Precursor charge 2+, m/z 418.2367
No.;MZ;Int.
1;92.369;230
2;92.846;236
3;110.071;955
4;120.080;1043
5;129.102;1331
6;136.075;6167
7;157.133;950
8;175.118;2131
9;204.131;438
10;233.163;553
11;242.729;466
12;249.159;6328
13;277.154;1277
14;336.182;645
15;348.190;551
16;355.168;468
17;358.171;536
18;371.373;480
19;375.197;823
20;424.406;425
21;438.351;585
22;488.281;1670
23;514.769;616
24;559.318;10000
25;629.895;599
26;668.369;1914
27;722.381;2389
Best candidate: LYALAER
Conf.: 98%
Other possibilities: none in contention
Modifications: none
Calculated monoisotopic mass: 834.4600 Da
Precursor mass error: -1.3 ppm
Matched intensity: 73%
Backbone bonds with an ion: 5 of 6
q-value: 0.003
Neutral mass: 834.459 Da
Explained peaks: y1 = 175.118, y3 = 375.197, y4 = 488.281, y5 = 559.318, y6 = 722.381, b2 = 277.154, b3 = 348.190, y3-NH3 = 358.171, a2 = 249.159, imm Y = 136.075

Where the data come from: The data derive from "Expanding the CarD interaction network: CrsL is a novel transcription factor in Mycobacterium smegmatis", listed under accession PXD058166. Organism of origin: Mycolicibacterium smegmatis. The proteins had been digested by trypsin. Acquisition: HCD on Orbitrap Fusion Lumos.